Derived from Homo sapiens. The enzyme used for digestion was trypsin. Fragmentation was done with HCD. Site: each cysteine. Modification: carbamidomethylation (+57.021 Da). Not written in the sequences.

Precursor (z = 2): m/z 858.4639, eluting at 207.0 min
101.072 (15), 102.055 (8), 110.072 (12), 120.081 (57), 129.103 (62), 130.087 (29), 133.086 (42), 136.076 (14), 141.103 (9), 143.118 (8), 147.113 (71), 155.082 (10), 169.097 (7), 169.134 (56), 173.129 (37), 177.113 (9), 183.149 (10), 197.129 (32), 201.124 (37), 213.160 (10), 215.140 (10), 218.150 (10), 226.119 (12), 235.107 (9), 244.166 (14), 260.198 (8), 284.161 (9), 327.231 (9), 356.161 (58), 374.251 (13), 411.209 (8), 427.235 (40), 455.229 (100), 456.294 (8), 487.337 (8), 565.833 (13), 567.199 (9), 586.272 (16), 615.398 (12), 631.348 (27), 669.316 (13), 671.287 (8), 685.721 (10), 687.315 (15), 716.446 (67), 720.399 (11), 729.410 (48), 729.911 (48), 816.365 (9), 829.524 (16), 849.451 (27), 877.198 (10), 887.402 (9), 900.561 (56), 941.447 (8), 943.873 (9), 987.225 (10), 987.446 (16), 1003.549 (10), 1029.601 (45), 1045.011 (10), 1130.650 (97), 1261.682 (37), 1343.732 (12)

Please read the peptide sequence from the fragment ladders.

The uncharged mass of the precursor at m/z 858.4639 (2+) is 1714.913 Da.

y series (read from the C-terminus; start 19.018, water plus a proton):
y1 147.113: +128.095 = K
y2 218.150: +71.037 = A
y3 374.251: +156.101 = R
y4 487.337: +113.086 = L/I
y5 615.398: +128.061 = Q
y6 716.446: +101.048 = T
y7 829.524: +113.078 = L/I
y8 900.561: +71.037 = A
y9 1029.601: +129.040 = E
y10 1130.650: +101.049 = T
y11 1261.682: +131.032 = M
Delta mass, final y ion to intact peptide (MH+): 454.24 = a stretch that the mass alone does not identify

Start at 1.007 (a proton) and follow the b series from the N-terminus:
b ion 356.161: +355.154 = a stretch that the mass alone does not identify
b ion 455.229: +99.068 = V
b ion 586.272: +131.043 = M
b ion 687.315: +101.043 = T
b ion 816.365: +129.050 = E
b ion 887.402: +71.037 = A

Combined: <355.154>VMTEALTQLRAK. These steps give only the mass of each gap. Leu and Ile weigh the same, so both are written L.

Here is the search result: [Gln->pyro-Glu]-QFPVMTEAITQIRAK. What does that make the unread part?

355.154: [Gln->pyro-Glu]-QFP, 355.153 by calculation
The peptide's calculated mass is 1714.908 Da.

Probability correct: 99%
Fragment assignments: 101.072 (Q immonium), 102.055 (E immonium), 120.081 (F immonium), 129.103 (y(1)-H2O), 130.087 (y(1)-NH3), 147.113 (y(1)), 169.134 (int. PV-CO), 197.129 (int. PV), 201.124 (y(2)-NH3), 215.140 (int. IT), 218.150 (y(2)), 356.161 (b(3)), 374.251 (y(3)), 427.235 (a(4)), 455.229 (b(4)), 487.337 (y(4)), 565.833 (y(10)^2+), 586.272 (b(5)), 615.398 (y(5)), 631.348 (y(11)^2+), 669.316 (b(6)-H2O), 687.315 (b(6)), 716.446 (y(6)), 720.399 (y(13)-H2O^2+), 729.410 (y(13)^2+), 729.911 (y(13)^2+ M+1), 816.365 (b(7)), 829.524 (y(7)), 849.451 (precursor-H2O^2+), 887.402 (b(8)), 900.561 (y(8)), 1029.601 (y(9)), 1130.650 (y(10)), 1261.682 (y(11)), 1343.732 (y(12)-NH3)